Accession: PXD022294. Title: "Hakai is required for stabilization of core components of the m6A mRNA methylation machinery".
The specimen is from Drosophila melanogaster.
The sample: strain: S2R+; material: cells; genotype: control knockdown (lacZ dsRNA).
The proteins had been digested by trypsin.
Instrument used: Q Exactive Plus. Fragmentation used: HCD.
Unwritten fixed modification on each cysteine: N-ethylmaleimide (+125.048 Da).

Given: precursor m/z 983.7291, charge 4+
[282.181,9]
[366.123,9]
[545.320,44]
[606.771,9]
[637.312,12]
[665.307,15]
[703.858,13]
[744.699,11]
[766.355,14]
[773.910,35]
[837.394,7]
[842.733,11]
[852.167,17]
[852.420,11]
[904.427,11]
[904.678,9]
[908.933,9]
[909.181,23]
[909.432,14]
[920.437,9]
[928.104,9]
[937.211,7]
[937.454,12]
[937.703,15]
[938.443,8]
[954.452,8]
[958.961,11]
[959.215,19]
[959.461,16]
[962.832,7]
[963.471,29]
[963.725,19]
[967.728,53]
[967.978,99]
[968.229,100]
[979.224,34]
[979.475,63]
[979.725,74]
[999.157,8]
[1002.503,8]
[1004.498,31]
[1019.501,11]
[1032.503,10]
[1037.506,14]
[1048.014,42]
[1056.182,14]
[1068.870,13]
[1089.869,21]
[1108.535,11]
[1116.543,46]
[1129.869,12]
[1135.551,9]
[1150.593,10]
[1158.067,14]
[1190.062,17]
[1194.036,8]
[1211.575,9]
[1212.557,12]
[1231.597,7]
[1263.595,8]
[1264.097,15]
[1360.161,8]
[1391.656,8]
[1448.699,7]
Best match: VSICHTATVIANAFM[+15.9949]HSGTTSDQFLRDNLDWLAR
Confidence in the match: near certain
PTMs: oxidation on M15
Error: +2.3 ppm
Intensity explained: 83%
Bond coverage: 18 of 33
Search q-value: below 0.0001
From protein: 26S proteasome non-ATPase regulatory subunit 1 (Rpn2, Q9V3P6)
Position in protein: 377-410
Neutral mass: 3930.887 Da
Stretches of unproven order: S2-I3, N12-A13, G18-D22, Q23-R26, D27-D30, W31-R34
Assignments:
  545.32 y4
  1002.50 y8
  773.91 y12(2+)
  1004.50 y17(2+)
  1048.01 y18(2+)
  1116.54 y19(2+)
  744.70 y19(3+)
  1190.06 y20(2+)
  1263.60 y21(2+)
  842.73 y21(3+)
  904.43 y23(3+)
  1391.66 y24(2+)
  928.10 y24(3+)
  1032.50 y27(3+)
  1056.18 y28(3+)
  1089.87 y29(3+)
  1135.55 y30(3+)
  1211.58 y31(3+)
  908.93 y31(4+)
  958.96 y33(4+)
  665.31 b5
  766.36 b6
  837.39 b7
  938.44 b8
  1037.51 b9
  1150.59 b10
  703.86 b13(2+)
  1129.87 b30(3+)
  1158.07 y20-CH4SO(2+)
  1231.60 y21-CH4SO(2+)
  282.18 b3-H2O
  920.44 b8-H2O
  1019.50 b9-H2O
  637.31 a5
  967.73 prec-CH4SO(4+)
  979.22 prec-H2O(4+)
  979.48 prec-NH3(4+)
  366.12 CH internal
  909.18 y31(4+) iso1
  909.43 y31(4+) iso2
  959.22 y33(4+) iso1
  959.46 y33(4+) iso2
  967.98 prec-CH4SO(4+) iso1
  968.23 prec-CH4SO(4+) iso2
  979.73 prec-NH3(4+) iso1
  1264.10 y21(2+) iso1